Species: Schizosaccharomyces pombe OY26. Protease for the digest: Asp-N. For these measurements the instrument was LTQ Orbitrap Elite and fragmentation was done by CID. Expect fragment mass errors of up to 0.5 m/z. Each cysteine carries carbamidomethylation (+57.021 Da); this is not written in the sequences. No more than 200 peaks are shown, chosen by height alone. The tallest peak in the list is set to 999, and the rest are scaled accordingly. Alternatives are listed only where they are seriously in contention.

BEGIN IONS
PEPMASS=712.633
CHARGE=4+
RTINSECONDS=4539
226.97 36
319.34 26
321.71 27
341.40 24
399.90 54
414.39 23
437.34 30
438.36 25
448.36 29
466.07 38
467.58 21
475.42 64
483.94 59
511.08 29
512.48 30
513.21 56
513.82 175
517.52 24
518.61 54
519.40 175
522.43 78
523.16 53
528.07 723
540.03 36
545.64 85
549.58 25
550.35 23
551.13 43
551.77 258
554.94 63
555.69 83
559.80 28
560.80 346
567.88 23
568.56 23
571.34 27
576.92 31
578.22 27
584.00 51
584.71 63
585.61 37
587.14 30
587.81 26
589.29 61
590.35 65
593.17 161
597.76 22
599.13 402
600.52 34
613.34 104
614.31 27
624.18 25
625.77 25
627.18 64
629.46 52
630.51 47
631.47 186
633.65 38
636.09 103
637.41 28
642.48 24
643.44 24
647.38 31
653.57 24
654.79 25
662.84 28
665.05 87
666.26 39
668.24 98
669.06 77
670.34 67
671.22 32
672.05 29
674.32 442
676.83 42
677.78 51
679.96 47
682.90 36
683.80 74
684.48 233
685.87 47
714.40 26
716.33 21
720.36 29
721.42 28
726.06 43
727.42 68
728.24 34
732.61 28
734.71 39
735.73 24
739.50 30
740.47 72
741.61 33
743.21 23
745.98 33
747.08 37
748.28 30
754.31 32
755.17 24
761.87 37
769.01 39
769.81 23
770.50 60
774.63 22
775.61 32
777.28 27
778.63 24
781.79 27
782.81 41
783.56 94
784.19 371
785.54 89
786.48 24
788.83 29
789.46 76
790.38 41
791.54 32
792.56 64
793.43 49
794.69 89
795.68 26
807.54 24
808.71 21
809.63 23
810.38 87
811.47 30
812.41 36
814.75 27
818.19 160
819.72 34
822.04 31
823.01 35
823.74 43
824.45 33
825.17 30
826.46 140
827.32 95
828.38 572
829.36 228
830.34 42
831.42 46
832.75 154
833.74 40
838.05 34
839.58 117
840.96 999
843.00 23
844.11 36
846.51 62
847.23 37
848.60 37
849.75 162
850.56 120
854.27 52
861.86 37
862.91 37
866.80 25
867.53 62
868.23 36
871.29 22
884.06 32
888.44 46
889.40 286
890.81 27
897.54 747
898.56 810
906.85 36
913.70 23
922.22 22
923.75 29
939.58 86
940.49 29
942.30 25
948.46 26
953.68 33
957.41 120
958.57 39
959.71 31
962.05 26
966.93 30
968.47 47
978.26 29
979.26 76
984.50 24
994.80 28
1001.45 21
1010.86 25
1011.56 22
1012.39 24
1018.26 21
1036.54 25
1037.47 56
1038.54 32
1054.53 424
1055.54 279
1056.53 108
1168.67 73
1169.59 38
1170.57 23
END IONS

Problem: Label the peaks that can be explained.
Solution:
840.96,b16^2
897.54,b17^2
528.07,y9^2
828.38,y7
674.32,b19^3
1054.53,y9
599.13,b17^3
784.19,b15^2
560.80,b16^3
1055.54,y9 iso1
829.36,y7 iso1
849.75,y23^3
826.46,b8
957.41,y8
613.34,y5
827.32,b8 iso1
810.38,y7-18
939.58,y8-18
727.42,b7
670.34,b6
958.57,y8 iso1
728.24,b7 iso1
671.22,b6 iso1
811.47,y7-18 iso1
940.49,y8-18 iso1
614.31,y5 iso1
571.34,b5
984.50,b10

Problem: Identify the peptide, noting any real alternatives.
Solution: DGERLVGVSAKRQAVINPENTFFATK
ID confidence: confident, 99%
Could also be: none found

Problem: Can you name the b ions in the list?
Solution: b5, b6, b7, b8, b10, b15, b16, b17 and b19.